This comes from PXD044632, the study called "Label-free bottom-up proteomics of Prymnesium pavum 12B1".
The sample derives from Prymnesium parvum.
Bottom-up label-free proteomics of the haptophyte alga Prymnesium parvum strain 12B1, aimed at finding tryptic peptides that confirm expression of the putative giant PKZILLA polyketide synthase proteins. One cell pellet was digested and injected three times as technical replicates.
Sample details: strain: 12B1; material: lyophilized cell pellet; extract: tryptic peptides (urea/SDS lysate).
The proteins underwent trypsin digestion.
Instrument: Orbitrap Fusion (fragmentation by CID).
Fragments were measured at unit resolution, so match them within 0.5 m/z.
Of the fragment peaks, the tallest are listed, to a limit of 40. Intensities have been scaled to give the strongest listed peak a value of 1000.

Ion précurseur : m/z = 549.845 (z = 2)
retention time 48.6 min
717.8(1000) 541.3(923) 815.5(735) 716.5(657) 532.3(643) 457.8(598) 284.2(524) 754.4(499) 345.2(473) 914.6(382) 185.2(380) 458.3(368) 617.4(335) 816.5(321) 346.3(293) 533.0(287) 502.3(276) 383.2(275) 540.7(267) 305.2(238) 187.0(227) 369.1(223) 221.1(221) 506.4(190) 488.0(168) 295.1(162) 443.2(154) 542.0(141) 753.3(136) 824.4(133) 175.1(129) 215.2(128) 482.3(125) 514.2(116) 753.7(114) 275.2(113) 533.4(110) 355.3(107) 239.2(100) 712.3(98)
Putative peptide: ALVVVDNLKK, 0.99
PTMs: none
Elemental formula: C50H91N13O14
Explained intensity: 48%
Species: Prymnesium parvum
Labelled peaks:
185.2: b2
275.2: y2
284.2: b3
355.3: a4
383.2: b4
457.8: y8++
482.3: b5
502.3: y4
541.3: p-H2O++
617.4: y5
716.5: y6
815.5: y7
816.5: y7 M+1
824.4: b8
914.6: y8